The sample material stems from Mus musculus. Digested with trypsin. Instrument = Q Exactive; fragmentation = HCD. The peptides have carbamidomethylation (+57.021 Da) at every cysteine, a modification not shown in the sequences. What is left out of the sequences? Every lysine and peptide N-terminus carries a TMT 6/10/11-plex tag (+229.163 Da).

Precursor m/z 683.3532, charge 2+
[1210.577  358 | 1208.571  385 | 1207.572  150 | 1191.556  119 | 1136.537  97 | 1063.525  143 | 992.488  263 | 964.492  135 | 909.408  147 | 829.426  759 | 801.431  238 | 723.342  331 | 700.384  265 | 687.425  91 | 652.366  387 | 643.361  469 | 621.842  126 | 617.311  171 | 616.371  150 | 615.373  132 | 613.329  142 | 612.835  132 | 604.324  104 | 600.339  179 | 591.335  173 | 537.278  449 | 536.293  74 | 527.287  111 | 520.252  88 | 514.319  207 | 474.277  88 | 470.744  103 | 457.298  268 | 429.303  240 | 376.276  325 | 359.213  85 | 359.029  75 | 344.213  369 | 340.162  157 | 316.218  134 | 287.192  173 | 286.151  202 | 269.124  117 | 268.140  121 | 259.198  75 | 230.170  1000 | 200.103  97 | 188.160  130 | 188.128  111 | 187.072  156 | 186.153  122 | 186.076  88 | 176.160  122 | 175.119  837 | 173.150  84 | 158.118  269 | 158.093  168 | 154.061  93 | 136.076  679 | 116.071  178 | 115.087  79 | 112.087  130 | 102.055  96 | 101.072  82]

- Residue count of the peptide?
  Residue count: 11.

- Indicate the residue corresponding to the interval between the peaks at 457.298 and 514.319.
  The gap amounts to 57.021; the matching residue is glycine (G) at residue mass 57.021.

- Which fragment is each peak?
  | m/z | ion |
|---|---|
| 175.119 | y1 +R |
| 537.278 | y4 +YAQ |
| 723.342 | y6 +GE |
| 909.408 | y8 +GE |
| 287.192 | b1 +G |
| 344.213 | b2 +G |
| 457.298 | b3 +L |
| 514.319 | b4 +G |
| 643.361 | b5 +E |
| 700.384 | b6 +G |
| 829.426 | b7 +E |
| 992.488 | b8 +Y |
| 1063.525 | b9 +A |
| 158.093 | y1-NH3 |
| 286.151 | y2-NH3 |
| 520.252 | y4-NH3 |
| 259.198 | a1 |
| 316.218 | a2 |
| 429.303 | a3 |
| 801.431 | a7 |
| 964.492 | a8 |
| 187.072 | int. GE |
| 200.103 | int. AQ |
| 101.072 | imm(Q) |
| 102.055 | imm(E) |
| 112.087 | imm(R-NH3) |
| 136.076 | imm(Y) |
| 230.170 | tag ion |

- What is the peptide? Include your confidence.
  GGLGEGEYAQR
Certainty: near certain, 99%

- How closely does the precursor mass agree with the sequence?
  That is an error of +2.3 ppm, since the calculated m/z is 683.3516.

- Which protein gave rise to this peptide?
  Striated muscle-specific serine/threonine-protein kinase (Speg, Q62407), residues 2061 to 2071.